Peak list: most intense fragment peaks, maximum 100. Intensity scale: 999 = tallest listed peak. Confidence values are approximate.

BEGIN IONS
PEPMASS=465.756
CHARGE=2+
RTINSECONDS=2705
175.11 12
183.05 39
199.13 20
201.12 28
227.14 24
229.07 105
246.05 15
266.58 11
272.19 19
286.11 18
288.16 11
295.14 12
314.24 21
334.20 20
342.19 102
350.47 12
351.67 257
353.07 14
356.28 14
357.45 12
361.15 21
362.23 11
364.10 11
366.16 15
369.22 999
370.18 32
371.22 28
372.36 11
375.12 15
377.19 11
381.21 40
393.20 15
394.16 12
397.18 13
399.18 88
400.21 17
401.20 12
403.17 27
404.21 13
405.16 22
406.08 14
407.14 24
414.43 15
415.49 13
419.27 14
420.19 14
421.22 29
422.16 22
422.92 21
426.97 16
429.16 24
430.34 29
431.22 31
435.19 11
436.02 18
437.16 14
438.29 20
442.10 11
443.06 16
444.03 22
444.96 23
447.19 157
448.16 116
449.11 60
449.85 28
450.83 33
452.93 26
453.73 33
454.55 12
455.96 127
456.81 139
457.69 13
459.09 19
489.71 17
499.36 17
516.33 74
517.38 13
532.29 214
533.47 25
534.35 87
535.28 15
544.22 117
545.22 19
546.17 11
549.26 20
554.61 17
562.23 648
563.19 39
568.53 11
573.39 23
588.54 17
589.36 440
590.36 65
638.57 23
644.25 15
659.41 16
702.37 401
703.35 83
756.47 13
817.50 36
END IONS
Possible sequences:
1. LDLGYPPR (confident, 99%)
Modifications: none
Chemical formula: C43H67N11O12
Bond coverage: 5 of 7
Protein match: IMP cyclohydrolase (purO, A0A8T5CWI1)
Residues: 78-85
Precursor neutral mass: 929.497 Da
Residues whose order the peaks leave open: P6-R8
Annotation: [(201.12, "a2"), (229.07, "b2"), (314.24, "a3"), (342.19, "b3"), (351.67, "y6 2+"), (369.22, "y3"), (370.18, "y3 13C"), (381.21, "b4-H2O"), (399.18, "b4"), (400.21, "b4 13C"), (456.81, "parent-H2O 2+"), (532.29, "y4"), (533.47, "y4 13C"), (544.22, "b5-H2O"), (545.22, "b5-H2O 13C"), (562.23, "b5"), (563.19, "b5 13C"), (589.36, "y5"), (590.36, "y5 13C"), (702.37, "y6"), (703.35, "y6 13C"), (817.50, "y7")]

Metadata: The sample was taken from Haloferax volcanii. Conditions of this sample: strain: H66; genotype: wild type; material: cells; extract: cytosolic fraction; medium: Hv-Ca medium with uracil; time: exponential phase (OD650 0.6-0.74). Proteolysis was carried out with trypsin. Mass spectrometer: LTQ Orbitrap Velos. Fragmentation method: CID. Low-resolution MS/MS; allow 0.5 m/z on fragment masses.